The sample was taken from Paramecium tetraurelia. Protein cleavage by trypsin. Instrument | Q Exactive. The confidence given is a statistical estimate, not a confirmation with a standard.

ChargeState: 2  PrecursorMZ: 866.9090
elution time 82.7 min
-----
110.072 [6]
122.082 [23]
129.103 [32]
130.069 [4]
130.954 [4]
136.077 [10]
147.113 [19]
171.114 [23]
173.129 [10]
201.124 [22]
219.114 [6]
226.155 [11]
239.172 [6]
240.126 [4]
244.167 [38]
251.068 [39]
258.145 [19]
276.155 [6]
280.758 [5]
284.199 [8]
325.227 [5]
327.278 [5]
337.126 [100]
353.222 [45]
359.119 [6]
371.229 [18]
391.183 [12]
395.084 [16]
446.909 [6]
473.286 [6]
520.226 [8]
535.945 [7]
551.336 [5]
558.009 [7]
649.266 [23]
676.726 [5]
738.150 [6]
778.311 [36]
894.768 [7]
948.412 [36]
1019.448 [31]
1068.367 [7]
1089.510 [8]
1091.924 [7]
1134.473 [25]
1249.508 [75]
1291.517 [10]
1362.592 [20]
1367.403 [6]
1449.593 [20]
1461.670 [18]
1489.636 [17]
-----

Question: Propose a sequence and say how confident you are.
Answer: {"LGLSIDDAGIEEEDEK": "very strong, 99%"}

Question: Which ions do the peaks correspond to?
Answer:
147.113 → y1
276.155 → y2
391.183 → y3
520.226 → y4
649.266 → y5
778.311 → y6
948.412 → y8
1019.448 → y9
1134.473 → y10
1249.508 → y11
1362.592 → y12
171.114 → b2
284.199 → b3
371.229 → b4
129.103 → y1-H2O
258.145 → y2-H2O
353.222 → b4-H2O
173.129 → internal LS-CO
201.124 → internal LS
359.119 → internal DDAG

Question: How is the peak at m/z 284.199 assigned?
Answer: m/z 284.199 is b3: the first 3 residues (LGL), charge 1+.

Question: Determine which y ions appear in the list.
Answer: y1, y2, y3, y4, y5, y6, y8, y9, y10, y11 and y12.